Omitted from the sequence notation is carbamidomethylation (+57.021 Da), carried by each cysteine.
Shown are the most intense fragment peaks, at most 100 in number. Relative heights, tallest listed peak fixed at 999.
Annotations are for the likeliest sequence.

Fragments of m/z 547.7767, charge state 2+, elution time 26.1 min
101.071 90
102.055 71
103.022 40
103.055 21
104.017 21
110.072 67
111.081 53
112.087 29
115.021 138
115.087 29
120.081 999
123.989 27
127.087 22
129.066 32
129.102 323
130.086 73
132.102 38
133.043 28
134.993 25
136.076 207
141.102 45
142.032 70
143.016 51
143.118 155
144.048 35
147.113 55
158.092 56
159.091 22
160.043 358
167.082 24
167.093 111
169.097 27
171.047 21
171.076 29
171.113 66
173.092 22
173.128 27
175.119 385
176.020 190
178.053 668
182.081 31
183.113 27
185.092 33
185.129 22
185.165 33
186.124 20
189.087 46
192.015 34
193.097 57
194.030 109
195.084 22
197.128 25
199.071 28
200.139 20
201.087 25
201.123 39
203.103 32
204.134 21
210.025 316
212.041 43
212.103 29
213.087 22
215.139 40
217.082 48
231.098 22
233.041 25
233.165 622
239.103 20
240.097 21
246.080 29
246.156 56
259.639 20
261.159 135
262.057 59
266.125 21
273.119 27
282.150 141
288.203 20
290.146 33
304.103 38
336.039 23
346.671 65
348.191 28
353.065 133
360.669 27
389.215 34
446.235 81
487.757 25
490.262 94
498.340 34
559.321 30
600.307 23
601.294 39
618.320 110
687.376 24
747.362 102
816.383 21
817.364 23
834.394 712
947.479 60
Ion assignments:
101.071 → immonium Q
102.055 → immonium E
112.087 → immonium R-NH3
120.081 → immonium F
158.092 → y1-NH3
175.119 → y1
233.165 → a2
261.159 → b2
273.119 → y2-NH3
290.146 → y2
348.191 → b3
389.215 → y3
490.262 → y4
600.307 → y5-H2O
601.294 → y5-NH3
618.320 → y5
747.362 → y6
816.383 → y7-H2O
817.364 → y7-NH3
834.394 → y7
947.479 → y8
Hits:
1) FLSEQTVDR (0.99)
PTMs: none
Precursor error: -1.4 ppm
Bonds covered: 8 of 8
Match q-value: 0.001

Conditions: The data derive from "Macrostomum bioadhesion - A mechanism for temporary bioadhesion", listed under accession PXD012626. The sample derives from Macrostomum lignano. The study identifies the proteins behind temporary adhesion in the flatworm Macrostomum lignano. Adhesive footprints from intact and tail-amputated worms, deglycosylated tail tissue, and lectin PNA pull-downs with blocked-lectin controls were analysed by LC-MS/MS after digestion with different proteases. The sample: strain: DV1; material: adhesive footprints. Digestion protease: trypsin. The peptide ions were fragmented by HCD; the mass spectrometer was Q Exactive.